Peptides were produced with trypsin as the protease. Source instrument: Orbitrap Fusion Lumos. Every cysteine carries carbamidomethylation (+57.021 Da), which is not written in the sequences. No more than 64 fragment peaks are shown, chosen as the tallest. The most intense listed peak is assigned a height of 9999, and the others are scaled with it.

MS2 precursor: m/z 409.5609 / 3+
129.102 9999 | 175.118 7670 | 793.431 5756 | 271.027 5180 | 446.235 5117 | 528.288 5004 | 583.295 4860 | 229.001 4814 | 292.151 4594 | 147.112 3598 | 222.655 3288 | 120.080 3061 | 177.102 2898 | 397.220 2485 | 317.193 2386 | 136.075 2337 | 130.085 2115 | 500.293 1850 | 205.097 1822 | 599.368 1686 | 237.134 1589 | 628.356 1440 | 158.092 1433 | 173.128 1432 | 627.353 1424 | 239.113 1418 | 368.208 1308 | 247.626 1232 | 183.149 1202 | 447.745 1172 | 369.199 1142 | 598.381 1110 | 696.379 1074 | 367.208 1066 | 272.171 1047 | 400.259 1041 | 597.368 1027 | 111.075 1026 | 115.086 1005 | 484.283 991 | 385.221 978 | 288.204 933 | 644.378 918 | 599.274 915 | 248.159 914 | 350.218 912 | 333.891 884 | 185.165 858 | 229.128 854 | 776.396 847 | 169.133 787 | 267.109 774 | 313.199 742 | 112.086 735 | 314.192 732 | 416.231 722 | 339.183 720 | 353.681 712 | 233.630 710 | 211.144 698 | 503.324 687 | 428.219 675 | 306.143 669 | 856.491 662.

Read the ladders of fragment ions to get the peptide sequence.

The precursor ion (m/z 409.5609, charge 3+) has a neutral mass of 1225.661 Da.

Start at 19.018 (water plus a proton) and follow the y series from the C-terminus:
y1 175.118: +156.100 = R
y3 317.193: +142.075 = a gap consistent with A + A
y4 446.235: +129.042 = E
y5 583.295: +137.060 = H
y6 696.379: +113.084 = L/I
y7 793.431: +97.052 = P
What remains between the final y ion and the whole peptide (MH+)? 433.24 = a gap of unknown composition

What the steps support is <433.24>PLHE<142.075>R; they leave the rest open. Mass does not tell L from I, so L stands for either.

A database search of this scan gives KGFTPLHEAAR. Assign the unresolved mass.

433.24 = KGFT (calculated 433.233)
142.075 = AA (calculated 142.074)
The peptide's calculated mass is 1225.657 Da.

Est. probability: 0.99
Peak annotations: {"y1": 175.118, "y3": 317.193, "y4": 446.235, "y5": 583.295, "y5++": 292.151, "y6": 696.379, "y7": 793.431, "y7++": 397.220, "y8++": 447.745, "b6": 644.378, "y1-NH3": 158.092, "y2-NH3": 229.128, "b4-H2O": 416.231, "b6-NH3": 627.353, "internal GFT": 306.143, "immonium R-NH3": 112.086, "immonium F": 120.080}